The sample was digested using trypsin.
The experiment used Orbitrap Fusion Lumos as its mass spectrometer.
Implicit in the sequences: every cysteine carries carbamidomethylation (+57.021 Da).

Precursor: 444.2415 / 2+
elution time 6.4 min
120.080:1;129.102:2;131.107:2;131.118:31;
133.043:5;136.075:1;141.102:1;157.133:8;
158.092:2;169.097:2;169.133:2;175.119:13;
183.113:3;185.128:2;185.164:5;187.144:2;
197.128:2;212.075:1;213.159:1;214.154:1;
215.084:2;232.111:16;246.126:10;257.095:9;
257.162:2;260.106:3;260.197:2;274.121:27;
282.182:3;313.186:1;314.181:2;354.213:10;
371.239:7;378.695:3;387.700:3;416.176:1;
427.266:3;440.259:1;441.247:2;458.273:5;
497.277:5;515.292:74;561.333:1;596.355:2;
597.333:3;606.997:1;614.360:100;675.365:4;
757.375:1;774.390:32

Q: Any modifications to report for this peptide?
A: None.

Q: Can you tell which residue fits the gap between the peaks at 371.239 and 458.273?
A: Observed difference: 87.034. Matching residue: serine (S). Residue mass: 87.032.

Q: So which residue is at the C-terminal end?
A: Arginine [R].

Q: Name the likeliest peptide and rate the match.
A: LCVGSPVR - firm, 99%

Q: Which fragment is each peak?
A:
y1	175.12
y3	371.24
y4	458.27
y5	515.29
y6	614.36
y7	774.39
y7²⁺	387.70
b2	274.12
y1-NH3	158.09
y2-NH3	257.16
y3-NH3	354.21
y4-H2O	440.26
y4-NH3	441.25
y5-H2O	497.28
y6-H2O	596.36
y6-NH3	597.33
y7-H2O²⁺	378.70
a2	246.13
internal-PV-CO	169.13
internal-PV	197.13
internal-CV-CO	232.11
internal-CV	260.11
imm(C(cam))	133.04

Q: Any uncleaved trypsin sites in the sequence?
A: Count: 0.

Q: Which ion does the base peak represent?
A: The identity of the m/z 614.360 peak is y6: the last 6 residues (VGSPVR), charge 1+.

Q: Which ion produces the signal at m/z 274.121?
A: That's b2 at m/z 274.121, in other words the first 2 residues (LC), charge 1+.